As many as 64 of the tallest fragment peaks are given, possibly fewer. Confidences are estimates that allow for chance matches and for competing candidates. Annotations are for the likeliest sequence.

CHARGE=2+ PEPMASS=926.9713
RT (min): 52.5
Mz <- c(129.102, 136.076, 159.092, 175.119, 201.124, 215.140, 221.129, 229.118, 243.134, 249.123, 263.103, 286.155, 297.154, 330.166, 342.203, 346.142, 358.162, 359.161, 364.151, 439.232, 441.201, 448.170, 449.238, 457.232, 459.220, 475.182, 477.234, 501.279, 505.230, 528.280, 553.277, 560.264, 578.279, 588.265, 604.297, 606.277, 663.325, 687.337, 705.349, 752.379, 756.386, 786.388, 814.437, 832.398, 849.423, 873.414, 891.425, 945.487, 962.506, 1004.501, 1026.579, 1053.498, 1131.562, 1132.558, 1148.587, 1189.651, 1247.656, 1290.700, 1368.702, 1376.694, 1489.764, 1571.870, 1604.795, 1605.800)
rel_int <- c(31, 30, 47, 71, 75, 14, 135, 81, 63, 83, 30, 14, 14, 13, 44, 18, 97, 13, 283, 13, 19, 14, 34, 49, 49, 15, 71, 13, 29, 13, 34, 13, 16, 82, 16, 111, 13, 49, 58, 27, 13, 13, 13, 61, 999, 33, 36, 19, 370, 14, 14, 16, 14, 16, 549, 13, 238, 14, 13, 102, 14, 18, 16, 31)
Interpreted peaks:
Y immonium	136.076
W immonium	159.092
y1	175.119
int DL-CO	201.124
int LE-CO	215.140
a2	221.129
int DL	229.118
int LE	243.134
b2	249.123
int FD	263.103
int VW	286.155
int PAQ	297.154
int LEV	342.203
b3-H2O	346.142
int DLE	358.162
b3	364.151
y3	439.232
a4	449.238
int DLEV	457.232
b4-H2O	459.220
b4	477.234
int FDLE	505.230
int LEVW	528.280
y4	553.277
a5	578.279
b5-H2O	588.265
b5	606.277
y5-H2O	663.325
b6-H2O	687.337
b6	705.349
y7-NH3	832.398
y7	849.423
b7-H2O	873.414
b7	891.425
y8-NH3	945.487
y8	962.506
b8	1004.501
y9-NH3	1131.562
y9-NH3 isotope	1132.558
y9	1148.587
y10	1247.656
y11	1376.694
y12	1489.764
y13	1604.795
y13 isotope	1605.800
Sequence: TFDLEVWLPAQNTYR (99%)
Mods: none; Molecular formula: C86H125N21O25; Calculated mass: 1851.9155 Da; Explained intensity: 93%

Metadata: Origin (species): Burkholderia sp. H5.7(2011). The protease used was trypsin. The instrument was Q Exactive.